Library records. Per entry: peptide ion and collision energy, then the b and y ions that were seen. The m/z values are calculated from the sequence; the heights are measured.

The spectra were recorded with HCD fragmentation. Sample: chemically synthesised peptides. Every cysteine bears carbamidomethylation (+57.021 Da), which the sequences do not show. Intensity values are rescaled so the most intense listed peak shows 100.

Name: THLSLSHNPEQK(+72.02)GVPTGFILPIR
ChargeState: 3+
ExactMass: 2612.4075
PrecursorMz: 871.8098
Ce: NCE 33
peak_list:
  1838.0171: 1  # y_16
  1723.9741: 4  # y_15
  1626.9214: 1  # y_14
  1600.8077: 5  # b_14
  1501.7394: 4  # b_13
  1497.8788: 2  # y_13
  1369.8202: 6  # y_12
  1244.6018: 8  # b_11
  1188.1577: 2  # y_21++
  1169.7041: 18  # y_11
  1131.6157: 1  # y_20++
  1116.5432: 6  # b_10
  1112.6826: 4  # y_10
  1013.6143: 100  # y_9
  987.5007: 1  # b_9
  916.5615: 10  # y_8
  890.4479: 15  # b_8
  815.5138: 11  # y_7
  800.9075: 4  # b_14++
  776.4050: 3  # b_7
  758.4923: 3  # y_6
  751.3734: 21  # b_13++
  722.8626: 9  # b_12++
  639.3461: 2  # b_6
  622.8046: 7  # b_11++
  611.4239: 4  # y_5
  558.7753: 5  # b_10++
  552.3140: 2  # b_5
  507.3108: 8  # y_9++
  498.3398: 4  # y_4
  494.2540: 1  # b_9++
  445.7276: 5  # b_8++
  439.2299: 2  # b_4
  388.7061: 1  # b_7++
  385.2558: 8  # y_3
  352.1979: 10  # b_3
  288.2030: 1  # y_2
  239.1139: 23  # b_2
  175.1190: 4  # y_1

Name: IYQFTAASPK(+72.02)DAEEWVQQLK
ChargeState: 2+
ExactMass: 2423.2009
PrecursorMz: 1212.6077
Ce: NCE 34
peak_list:
  1771.8861: 26  # y_15
  1700.8490: 26  # y_14
  1629.8119: 62  # y_13
  1542.7799: 100  # y_12
  1245.6110: 50  # y_10
  1130.5841: 25  # y_9
  930.5043: 29  # y_7
  801.4617: 54  # y_6
  615.3824: 67  # y_5
  516.3140: 89  # y_4
  405.2133: 72  # b_3
  388.2554: 26  # y_3
  277.1547: 52  # b_2
  260.1969: 30  # y_2
  147.1128: 29  # y_1

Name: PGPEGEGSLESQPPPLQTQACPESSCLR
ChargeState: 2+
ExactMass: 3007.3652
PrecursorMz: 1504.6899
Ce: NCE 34
peak_list:
  1840.8680: 100  # y_16
  1743.8153: 25  # y_15
  1308.5671: 23  # y_11
  1207.5194: 14  # y_10
  1168.5117: 56  # b_12
  1079.4608: 24  # y_9
  1008.4237: 26  # y_8
  953.4211: 43  # b_10
  920.9377: 19  # y_16++
  848.3931: 66  # y_7
  824.3785: 14  # b_9
  711.2944: 12  # b_8
  622.2977: 17  # y_5
  567.2409: 50  # b_6
  438.1983: 11  # b_5
  381.1768: 41  # b_4
  175.1190: 18  # y_1